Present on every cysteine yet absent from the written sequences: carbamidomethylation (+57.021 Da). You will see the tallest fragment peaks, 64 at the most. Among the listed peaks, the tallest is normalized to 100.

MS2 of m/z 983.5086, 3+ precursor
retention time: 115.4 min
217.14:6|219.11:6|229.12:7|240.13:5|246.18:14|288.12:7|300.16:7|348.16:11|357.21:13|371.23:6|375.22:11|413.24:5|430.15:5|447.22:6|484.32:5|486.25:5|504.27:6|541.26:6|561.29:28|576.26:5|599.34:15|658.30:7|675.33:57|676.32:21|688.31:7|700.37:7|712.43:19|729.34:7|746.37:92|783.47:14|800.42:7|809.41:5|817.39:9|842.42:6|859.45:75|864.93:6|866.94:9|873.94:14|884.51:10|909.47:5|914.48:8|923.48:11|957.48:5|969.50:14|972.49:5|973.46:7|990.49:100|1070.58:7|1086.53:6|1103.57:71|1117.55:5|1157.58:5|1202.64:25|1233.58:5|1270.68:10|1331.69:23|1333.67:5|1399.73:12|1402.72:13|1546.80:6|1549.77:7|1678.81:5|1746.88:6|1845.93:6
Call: LEKLDIATGETVEFAEVLMIANGEEVK
Estimated confidence: firm
Close rivals: nothing close
Mods: none; Formula: C130H214N30O45S; Mass error: -2.0 ppm; Bond coverage: 21 of 26; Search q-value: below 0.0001; Protein: Large ribosomal subunit protein bL21 (rplU, P0AG49); Location: 22-48; Protein's organism: Escherichia coli; Order taken from the database: L1-K3, G9-E10, T11-V12, V26-K27
Ion assignments:
mz,ion
219.11,internal FA
229.12,internal LD
246.18,y2
288.12,internal TGE
300.16,internal DIA
348.16,internal EFA
357.21,y3-H2O
371.23,b3
375.22,y3
413.24,internal LDIA
430.15,internal NGEE
447.22,internal VEFA
484.32,b4
486.25,y4-H2O
504.27,y4
561.29,y5
599.34,b5
658.30,y6-NH3
675.33,y6
700.37,b13²⁺
712.43,b6
729.34,y7-NH3
746.37,y7
783.47,b7
800.42,b15-H2O²⁺
809.41,b15²⁺
842.42,y8-NH3
859.45,y8
864.93,b16-H2O²⁺
873.94,b16²⁺
884.51,b8
914.48,b17-H2O²⁺
923.48,b17²⁺
972.49,y9-H2O
973.46,y9-NH3
990.49,y9
1070.58,b10
1103.57,y10
1202.64,y11
1270.68,b12
1331.69,y12
1399.73,b13
1402.72,y13
1546.80,b14
1746.88,b16
1845.93,b17

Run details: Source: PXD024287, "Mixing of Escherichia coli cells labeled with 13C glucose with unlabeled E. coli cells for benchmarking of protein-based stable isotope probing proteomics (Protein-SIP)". Species sampled: Escherichia coli. Recorded for this sample: strain: K-12; material: cell pellet; medium: M9 minimal medium with glucose. Peptides were produced with trypsin as the protease. The spectra come from Q Exactive Plus, and fragmentation was by HCD.